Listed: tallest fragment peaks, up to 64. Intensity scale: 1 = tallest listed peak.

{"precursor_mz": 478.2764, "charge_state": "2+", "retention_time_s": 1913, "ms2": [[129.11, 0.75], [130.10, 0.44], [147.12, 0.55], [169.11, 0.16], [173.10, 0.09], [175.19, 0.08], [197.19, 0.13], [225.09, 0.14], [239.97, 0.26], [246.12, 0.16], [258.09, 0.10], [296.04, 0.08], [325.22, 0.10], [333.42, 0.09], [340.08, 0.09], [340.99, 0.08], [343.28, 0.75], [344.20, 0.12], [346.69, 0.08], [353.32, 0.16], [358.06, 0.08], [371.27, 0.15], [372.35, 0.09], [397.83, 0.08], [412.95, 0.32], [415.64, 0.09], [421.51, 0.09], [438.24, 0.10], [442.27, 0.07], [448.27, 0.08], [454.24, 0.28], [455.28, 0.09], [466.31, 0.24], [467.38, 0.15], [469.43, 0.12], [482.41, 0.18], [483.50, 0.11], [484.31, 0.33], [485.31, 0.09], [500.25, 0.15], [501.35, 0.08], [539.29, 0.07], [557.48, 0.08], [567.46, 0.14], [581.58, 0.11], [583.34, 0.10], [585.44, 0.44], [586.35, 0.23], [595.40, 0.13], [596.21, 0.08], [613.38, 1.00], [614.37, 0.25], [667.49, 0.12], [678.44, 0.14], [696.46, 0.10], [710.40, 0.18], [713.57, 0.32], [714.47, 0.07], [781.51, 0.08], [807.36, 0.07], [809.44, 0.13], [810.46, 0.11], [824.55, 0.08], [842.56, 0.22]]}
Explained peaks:
147.12: y1
246.12: y2
585.44: y5
713.57: y6
842.56: y7
371.27: b3
484.31: b4
613.38: b5
710.40: b6
809.44: b7
129.11: y1-H2O
325.22: y3-H2O
696.46: y6-NH3
824.55: y7-H2O
412.95: y7-H2O 2+
225.09: b2-H2O
353.32: b3-H2O
466.31: b4-H2O
595.40: b5-H2O
781.51: a7
343.28: y3 or a3
469.43: parent-H2O 2+
485.31: b4 isotope
614.37: b5 isotope
714.47: y6 isotope
Match: [+42.0106]-AEKLEPVK
Posterior probability: 0.99
Theoretical neutral mass: 954.5386 Da | Error: -0.4 ppm | Matched intensity: 59% | Bonds covered: 7 of 7 | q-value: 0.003 | Order not fixed by the main ion series: none

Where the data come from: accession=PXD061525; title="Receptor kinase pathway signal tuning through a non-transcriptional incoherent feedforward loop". The analysed material came from Arabidopsis thaliana. Recorded for this sample: treatment: CLE45 peptide; material: roots; dose: 20 nM; time: 3 h treatment; extract: anti-GFP immunoprecipitate, gel lane 15-250 kDa. The peptides result from digestion with trypsin. Recorded on Orbitrap Fusion. The fragment scans are low resolution (about ±0.5 m/z).